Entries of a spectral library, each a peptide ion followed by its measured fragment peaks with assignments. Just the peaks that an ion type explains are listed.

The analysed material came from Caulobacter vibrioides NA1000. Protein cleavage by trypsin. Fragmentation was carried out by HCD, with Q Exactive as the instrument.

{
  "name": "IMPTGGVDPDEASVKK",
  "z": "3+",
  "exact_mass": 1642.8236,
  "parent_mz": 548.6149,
  "MZ": [129.102, 130.086, 147.112, 217.136, 245.132, 275.207, 322.188, 412.219, 437.236, 461.307, 467.239, 527.244, 532.343, 661.380, 700.360, 873.465, 988.496, 1201.595],
  "I": [100, 48, 61, 69, 14, 10, 13, 14, 26, 10, 25, 37, 10, 11, 40, 53, 18, 9],
  "annotation": ["y1-H2O", "y1-NH3", "y1", "a2", "b2", "y2", "y6-H2O^2", "int PTGGV", "y8^2", "y4", "y14^3", "int PTGGVD", "y5", "y6", "y14^2", "y8", "y9", "y12"]
}
Match confidence: confident, 99%

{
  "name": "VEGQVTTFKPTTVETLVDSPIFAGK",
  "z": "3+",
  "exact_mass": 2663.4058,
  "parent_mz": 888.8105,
  "MZ": [186.087, 201.123, 204.134, 229.118, 275.171, 276.170, 286.139, 297.119, 315.129, 414.198, 422.239, 485.272, 513.265, 596.303, 614.310, 632.377, 719.409, 759.396, 800.913, 801.415, 809.918, 834.436, 862.433, 933.503, 1046.589, 1067.581, 1076.586, 1126.115, 1276.675, 1289.672, 1674.905],
  "I": [13, 34, 16, 41, 21, 16, 8, 12, 13, 37, 32, 14, 24, 13, 8, 43, 54, 8, 15, 17, 9, 100, 15, 96, 28, 7, 18, 10, 19, 7, 15],
  "annotation": ["int GQ", "a2", "y2", "b2", "y3", "int FK", "b3", "int EGQ-H2O", "int EGQ", "b4", "y4", "a5", "b5", "b6-H2O", "b6", "y6", "y7", "b14^2", "b15-H2O^2", "b15-H2O^2 iso1", "b15^2", "y8", "b8", "y9", "y10", "y20-H2O^2", "y20^2", "y21^2", "y12", "b12", "y16"]
}
Match confidence: confident, 99%